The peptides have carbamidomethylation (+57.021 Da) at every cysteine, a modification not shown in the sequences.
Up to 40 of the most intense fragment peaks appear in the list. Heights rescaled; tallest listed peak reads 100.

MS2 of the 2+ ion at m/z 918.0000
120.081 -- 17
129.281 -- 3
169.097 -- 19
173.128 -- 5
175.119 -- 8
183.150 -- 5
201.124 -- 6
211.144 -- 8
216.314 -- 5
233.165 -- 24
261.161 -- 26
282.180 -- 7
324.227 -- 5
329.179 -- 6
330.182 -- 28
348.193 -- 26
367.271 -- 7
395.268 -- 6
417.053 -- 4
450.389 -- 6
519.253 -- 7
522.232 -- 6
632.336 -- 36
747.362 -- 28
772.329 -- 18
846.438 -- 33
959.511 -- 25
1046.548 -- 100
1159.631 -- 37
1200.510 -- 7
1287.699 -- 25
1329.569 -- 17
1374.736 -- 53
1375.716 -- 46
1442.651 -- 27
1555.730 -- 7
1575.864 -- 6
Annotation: 120.08 -> immonium F | 173.13 -> internal LS-CO | 175.12 -> y1 | 201.12 -> internal LS | 233.17 -> a2 | 261.16 -> b2 | 330.18 -> b3-H2O | 348.19 -> b3 | 519.25 -> y5 | 632.34 -> y6 | 747.36 -> y7 | 846.44 -> y8 | 959.51 -> y9 | 1046.55 -> y10 | 1159.63 -> y11 | 1287.70 -> y12 | 1374.74 -> y13
Best candidate: FLSISQLSLVDLAGSER
Probability: 0.99
Formula: C81H135N21O27
Matched intensity: 69%
Cleavages seen: 12 of 16
Protein match: Kinesin-like protein (LOC113498683, A0A7E5W254)
Protein positions: 323-339

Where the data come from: Species in the dataset: Spodoptera frugiperda and Trichoplusia ni. Sample conditions: strain: High Five; material: cells; extract: tryptic peptides, high pH reversed-phase prefractionated; method: MaxQuant Andromeda peak list, HCD FTMS. Digestion of the proteins employed trypsin. Charge deconvolution was applied to those fragments whose charge was readable.